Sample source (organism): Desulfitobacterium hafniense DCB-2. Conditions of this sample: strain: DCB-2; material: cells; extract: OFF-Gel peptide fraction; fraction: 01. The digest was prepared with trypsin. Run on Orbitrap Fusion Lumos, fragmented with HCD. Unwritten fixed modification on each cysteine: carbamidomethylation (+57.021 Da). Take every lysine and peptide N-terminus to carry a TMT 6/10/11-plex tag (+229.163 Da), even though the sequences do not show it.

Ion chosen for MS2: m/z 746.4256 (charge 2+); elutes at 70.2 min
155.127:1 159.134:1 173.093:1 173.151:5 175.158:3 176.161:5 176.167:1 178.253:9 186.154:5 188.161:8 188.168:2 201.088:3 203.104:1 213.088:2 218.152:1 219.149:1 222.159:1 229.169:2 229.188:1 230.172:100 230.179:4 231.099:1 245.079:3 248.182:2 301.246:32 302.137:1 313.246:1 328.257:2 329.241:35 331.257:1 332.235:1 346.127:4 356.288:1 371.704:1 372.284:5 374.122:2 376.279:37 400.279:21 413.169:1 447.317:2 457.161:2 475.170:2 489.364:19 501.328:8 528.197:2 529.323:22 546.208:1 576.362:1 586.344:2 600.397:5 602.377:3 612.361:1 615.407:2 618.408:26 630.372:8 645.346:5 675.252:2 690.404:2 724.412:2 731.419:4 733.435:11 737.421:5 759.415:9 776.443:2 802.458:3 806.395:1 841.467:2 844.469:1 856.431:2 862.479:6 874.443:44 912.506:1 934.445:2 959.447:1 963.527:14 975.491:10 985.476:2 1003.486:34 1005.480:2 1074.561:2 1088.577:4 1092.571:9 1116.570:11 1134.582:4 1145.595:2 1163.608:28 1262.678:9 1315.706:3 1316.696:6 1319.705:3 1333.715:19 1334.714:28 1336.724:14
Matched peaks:
* 376.279 = y1+ +K
* 489.364 = y2+ +I
* 618.408 = y3+ +E
* 733.435 = y4+ +D
* 862.479 = y5+ +E
* 963.527 = y6+ +T
* 1092.571 = y7+ +E
* 1163.608 = y8+ +A
* 329.241 = b1+ +V
* 400.279 = b2+ +A
* 529.323 = b3+ +E
* 630.372 = b4+ +T
* 759.415 = b5+ +E
* 874.443 = b6+ +D
* 1003.486 = b7+ +E
* 1116.570 = b8+ +I
* 600.397 = y3-H2O+
* 844.469 = y5-H2O+
* 1074.561 = y7-H2O+
* 1145.595 = y8-H2O+
* 612.361 = b4-H2O+
* 856.431 = b6-H2O+
* 985.476 = b7-H2O+
* 301.246 = a1+
* 372.284 = a2+
* 501.328 = a3+
* 602.377 = a4+
* 731.419 = a5+
* 975.491 = a7+
* 1088.577 = a8+
* 737.421 = precursor-H2O++
* 173.093 = int. AE-CO
* 201.088 = int. AE
* 203.104 = int. ET-CO
* 213.088 = int. ET-H2O
* 231.099 = int. ET
* 245.079 = int. ED
* 302.137 = int. AET
* 346.127 = int. TED
* 374.122 = int. EDE
* 475.170 = int. ETED
* 230.172 = whole tag
Proposed peptide: VAETEDEIK - confident, 99%
Chemical formula: C59[13C]8H112N12[15N]2O23 | Share of listed intensity explained: 75% | Bonds covered: 8 of 8 | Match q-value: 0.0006 | From protein: 5-methylthioadenosine/S-adenosylhomocysteine deaminase (mtaD, B8FRL9) | Precursor neutral mass: 1490.837 Da | Specificity: one end was not made by the enzyme